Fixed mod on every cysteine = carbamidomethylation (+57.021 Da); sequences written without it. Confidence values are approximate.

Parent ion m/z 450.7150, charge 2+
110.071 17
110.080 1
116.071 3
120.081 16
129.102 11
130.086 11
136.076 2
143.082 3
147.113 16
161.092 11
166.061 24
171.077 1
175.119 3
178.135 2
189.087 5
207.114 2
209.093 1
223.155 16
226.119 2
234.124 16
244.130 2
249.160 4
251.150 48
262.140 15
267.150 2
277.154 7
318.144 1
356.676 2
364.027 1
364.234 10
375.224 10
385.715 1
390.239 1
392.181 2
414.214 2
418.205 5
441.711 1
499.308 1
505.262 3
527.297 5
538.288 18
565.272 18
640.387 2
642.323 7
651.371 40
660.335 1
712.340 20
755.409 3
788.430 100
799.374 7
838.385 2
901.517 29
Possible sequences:
1. TSFFNER (confidence 90%)
Modified residues: none; Molecular formula: C40H57N11O13; Calculated mass: 899.4137 Da; Mass error: +1.9 ppm; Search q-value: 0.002; Source protein: ATP-dependent RNA helicase DDX3X (DDX3X, O00571); Position in protein: 542-548; Protein's organism: Homo sapiens; Cleavage: one end was not made by the enzyme; Order not fixed by the main ion series: N5-E6
Annotated peaks:
110.071 17 unassigned
110.080 1 unassigned
116.071 3 unassigned
120.081 16 Imm-F
129.102 11 unassigned
130.086 11 unassigned
136.076 2 unassigned
143.082 3 unassigned
147.113 16 unassigned
161.092 11 a2
166.061 24 unassigned
171.077 1 b2-H2O
175.119 3 y1
178.135 2 unassigned
189.087 5 b2
207.114 2 unassigned
209.093 1 unassigned
223.155 16 unassigned
226.119 2 unassigned
234.124 16 unassigned
244.130 2 unassigned
249.160 4 unassigned
251.150 48 unassigned
262.140 15 unassigned
267.150 2 unassigned
277.154 7 unassigned
318.144 1 b3-H2O
356.676 2 y5++
364.027 1 unassigned
364.234 10 unassigned
375.224 10 unassigned
385.715 1 unassigned
390.239 1 unassigned
392.181 2 unassigned
414.214 2 unassigned
418.205 5 y3
441.711 1 p-H2O++
499.308 1 unassigned
505.262 3 unassigned
527.297 5 unassigned
538.288 18 unassigned
565.272 18 y4
640.387 2 unassigned
642.323 7 unassigned
651.371 40 unassigned
660.335 1 unassigned
712.340 20 y5
755.409 3 unassigned
788.430 100 unassigned
799.374 7 y6
838.385 2 unassigned
901.517 29 unassigned

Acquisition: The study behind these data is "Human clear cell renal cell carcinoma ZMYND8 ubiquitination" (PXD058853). Sample: Homo sapiens. Sample conditions: strain: HEK293T; material: cell lysate immunoprecipitate; genotype: overexpression of tagged ZMYND8, ubiquitin and SPOP. The protease here was trypsin. Instrument of acquisition: LTQ Orbitrap Elite. Fragment peaks have been charge-reduced to 1+ wherever their charge could be determined.